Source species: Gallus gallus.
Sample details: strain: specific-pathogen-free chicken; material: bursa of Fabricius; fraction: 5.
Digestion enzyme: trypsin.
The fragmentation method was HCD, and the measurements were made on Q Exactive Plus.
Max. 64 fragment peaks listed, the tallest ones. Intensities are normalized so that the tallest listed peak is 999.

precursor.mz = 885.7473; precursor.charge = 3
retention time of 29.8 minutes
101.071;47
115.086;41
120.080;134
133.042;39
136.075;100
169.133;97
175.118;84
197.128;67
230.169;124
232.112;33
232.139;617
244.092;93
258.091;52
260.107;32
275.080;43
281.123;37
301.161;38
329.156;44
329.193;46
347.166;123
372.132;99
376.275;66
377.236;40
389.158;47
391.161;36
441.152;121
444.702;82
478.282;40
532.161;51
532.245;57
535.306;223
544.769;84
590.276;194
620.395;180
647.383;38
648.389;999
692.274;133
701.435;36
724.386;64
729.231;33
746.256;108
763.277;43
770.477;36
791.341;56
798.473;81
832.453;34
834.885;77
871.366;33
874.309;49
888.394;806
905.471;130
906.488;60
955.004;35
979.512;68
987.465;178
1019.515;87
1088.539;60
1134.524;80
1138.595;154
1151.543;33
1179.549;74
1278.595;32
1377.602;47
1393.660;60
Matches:
- [TMT6plex]-FTGLPC[Carbamidomethyl]NC[Carbamidomethyl]VDQFVPVC[Carbamidomethyl]GQN[Deamidated]GR: 0.99
Molecular formula: C110[13C]4H176N31[15N]O35S3
Intensity explained: 74%
Bond coverage: 16 of 20
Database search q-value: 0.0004
From protein: Reversion-inducing cysteine-rich protein with Kazal motifs (RECK, A0A1D5PUP4)
Residues: 622-642
Species: Gallus gallus
Measured neutral mass: 2654.220 Da
Residues the ladder does not order: P5-C6, V9-Q11, G17-Q18
Matched peaks: 175.118 y1; 232.139 y2; 347.166 y3; 532.245 y5; 692.274 y6; 791.341 y7; 888.394 y8; 444.702 y8^2+; 987.465 y9; 1134.524 y10; 377.236 b1; 478.282 b2; 535.306 b3; 648.389 b4; 905.471 b6; 1019.515 b7; 1179.549 b8; 329.156 y3-18; 871.366 y8-17; 620.395 a4; 1151.543 a8; 169.133 internal VP-28; 197.128 internal VP; 232.112 internal C[Carbamidomethyl]V-28; 244.092 internal DQ; 258.091 internal PC[Carbamidomethyl]; 260.107 internal C[Carbamidomethyl]V; 275.080 internal C[Carbamidomethyl]N; 372.132 internal PC[Carbamidomethyl]N; 391.161 internal DQF; 532.161 internal PC[Carbamidomethyl]NC[Carbamidomethyl]; 746.256 internal PC[Carbamidomethyl]NC[Carbamidomethyl]VD; 101.071 imm. Q; 120.080 imm. F; 133.042 imm. C(cam); 230.169 intact tag